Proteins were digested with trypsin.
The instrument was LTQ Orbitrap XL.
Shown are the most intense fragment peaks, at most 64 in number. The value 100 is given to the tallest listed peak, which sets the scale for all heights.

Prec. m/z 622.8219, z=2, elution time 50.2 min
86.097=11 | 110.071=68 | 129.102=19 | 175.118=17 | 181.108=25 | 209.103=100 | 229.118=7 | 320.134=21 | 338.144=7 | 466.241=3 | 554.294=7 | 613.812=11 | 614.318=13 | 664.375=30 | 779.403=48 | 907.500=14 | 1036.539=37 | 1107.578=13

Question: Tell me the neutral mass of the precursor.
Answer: By the relation M = (m/z − 1.00728) × 2, M is 1243.629 Da.

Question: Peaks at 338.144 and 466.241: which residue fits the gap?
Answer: Spacing 128.097 -> lysine (K), residue mass 128.095.

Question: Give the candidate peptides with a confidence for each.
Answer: HAEKN[Deamidated]GFSVVR, 99%

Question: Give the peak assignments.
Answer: y1 = 175.118, y6 = 664.375, y7 = 779.403, y8 = 907.500, y9 = 1036.539, y10 = 1107.578, y10^2 = 554.294, b2 = 209.103, b3 = 338.144, b4 = 466.241, b3-H2O = 320.134, a2 = 181.108, p-H2O^2 = 613.812, imm H = 110.071, p-H2O^2 isotope = 614.318

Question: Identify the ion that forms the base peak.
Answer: The peak at m/z 209.103 is b2: the first 2 residues (HA), charge 1+.

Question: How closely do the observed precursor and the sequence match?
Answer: A theoretical m/z of 622.8227 puts the error at -1.4 ppm.

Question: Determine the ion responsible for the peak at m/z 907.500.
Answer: The identity of the m/z 907.500 peak is y8: the last 8 residues (KNGFSVVR), charge 1+.

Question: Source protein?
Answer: Methionine aminopeptidase (map, Q88MI1), residues 155 to 165.